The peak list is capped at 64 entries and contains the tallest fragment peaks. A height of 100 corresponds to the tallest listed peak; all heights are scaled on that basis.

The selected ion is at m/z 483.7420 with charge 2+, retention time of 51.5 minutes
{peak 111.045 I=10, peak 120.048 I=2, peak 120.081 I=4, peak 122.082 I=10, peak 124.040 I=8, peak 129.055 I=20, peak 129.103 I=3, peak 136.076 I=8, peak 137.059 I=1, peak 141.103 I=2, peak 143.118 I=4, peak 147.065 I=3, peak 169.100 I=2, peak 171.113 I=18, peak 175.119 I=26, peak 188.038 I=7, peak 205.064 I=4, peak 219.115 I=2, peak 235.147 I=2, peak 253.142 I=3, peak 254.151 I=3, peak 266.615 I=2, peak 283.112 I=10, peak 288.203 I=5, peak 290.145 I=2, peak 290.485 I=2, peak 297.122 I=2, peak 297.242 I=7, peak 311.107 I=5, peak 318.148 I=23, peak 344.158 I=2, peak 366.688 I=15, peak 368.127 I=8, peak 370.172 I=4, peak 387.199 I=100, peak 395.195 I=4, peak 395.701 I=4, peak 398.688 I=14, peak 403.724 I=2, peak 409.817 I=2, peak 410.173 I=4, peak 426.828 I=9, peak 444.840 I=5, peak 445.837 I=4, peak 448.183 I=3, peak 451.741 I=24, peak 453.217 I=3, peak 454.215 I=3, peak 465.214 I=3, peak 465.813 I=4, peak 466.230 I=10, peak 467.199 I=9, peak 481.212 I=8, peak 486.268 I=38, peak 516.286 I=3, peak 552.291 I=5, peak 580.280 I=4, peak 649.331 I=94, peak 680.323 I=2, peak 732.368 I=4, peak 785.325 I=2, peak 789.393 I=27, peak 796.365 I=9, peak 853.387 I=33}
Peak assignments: 175.12 = y1+ | 290.15 = y2+ | 387.20 = y3+ | 486.27 = y4+ | 649.33 = y5+ | 796.37 = y6+ | 398.69 = y6++ | 853.39 = y7+ | 171.11 = b2+ | 318.15 = b3+ | 481.21 = b4+ | 580.28 = b5+ | 370.17 = y3-NH3+ | 732.37 = y6-CH4SO+ | 366.69 = y6-CH4SO++ | 789.39 = y7-CH4SO+ | 254.15 = b3-CH4SO+ | 516.29 = b5-CH4SO+ | 143.12 = a2+ | 453.22 = a4+ | 451.74 = precursor-CH4SO++ | 205.06 = GM[Oxidation] internal | 283.11 = M[Oxidation]Y-CO internal | 311.11 = M[Oxidation]Y internal | 368.13 = GM[Oxidation]Y internal | 410.17 = M[Oxidation]YV internal | 467.20 = GM[Oxidation]YV internal | 136.08 = imm(Y)
Assignment: LGM[Oxidation]YVPDR (0.99)
Monoisotopic mass: 965.4641 Da
Matched intensity: 76%
Bonds covered: 7 of 7
Protein: PR domain zinc finger protein 5 (PRDM5, Q9NQX1)
Residues: 2-9
Protein's organism: Homo sapiens
Measured neutral mass: 965.469 Da

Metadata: The biological material was derived from Homo sapiens. The proteins were cleaved with trypsin. The method of fragmentation was HCD.